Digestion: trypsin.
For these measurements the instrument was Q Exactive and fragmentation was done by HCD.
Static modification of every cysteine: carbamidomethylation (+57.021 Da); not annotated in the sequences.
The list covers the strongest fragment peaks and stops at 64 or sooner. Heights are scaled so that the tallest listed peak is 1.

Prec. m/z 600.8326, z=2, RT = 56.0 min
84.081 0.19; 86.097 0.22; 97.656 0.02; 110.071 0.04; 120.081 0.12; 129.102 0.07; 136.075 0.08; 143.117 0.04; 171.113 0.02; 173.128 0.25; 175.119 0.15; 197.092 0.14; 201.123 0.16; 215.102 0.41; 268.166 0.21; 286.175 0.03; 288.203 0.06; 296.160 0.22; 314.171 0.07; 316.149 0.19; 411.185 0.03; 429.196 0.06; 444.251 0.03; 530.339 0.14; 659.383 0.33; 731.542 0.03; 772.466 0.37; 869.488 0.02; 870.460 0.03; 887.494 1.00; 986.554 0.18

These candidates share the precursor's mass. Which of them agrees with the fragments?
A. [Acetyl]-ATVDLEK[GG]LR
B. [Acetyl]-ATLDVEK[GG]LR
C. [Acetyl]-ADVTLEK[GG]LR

Answer: A ([Acetyl]-ATVDLEK[GG]LR). Series b and y, matched ions: 11 for A, 6 for B and 6 for C.

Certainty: 0.99
Explained peaks: 86.10 = L/I immonium | 173.13 = internal TV-CO | 175.12 = y1 | 197.09 = b2-H2O | 201.12 = internal TV | 215.10 = b2 | 286.18 = a3 | 288.20 = y2 | 296.16 = b3-H2O | 314.17 = b3 | 316.15 = internal TVD | 411.19 = b4-H2O | 429.20 = b4 | 444.25 = y6(2+) | 530.34 = y3 | 659.38 = y4 | 772.47 = y5 | 869.49 = y6-H2O | 870.46 = y6-NH3 | 887.49 = y6 | 986.55 = y7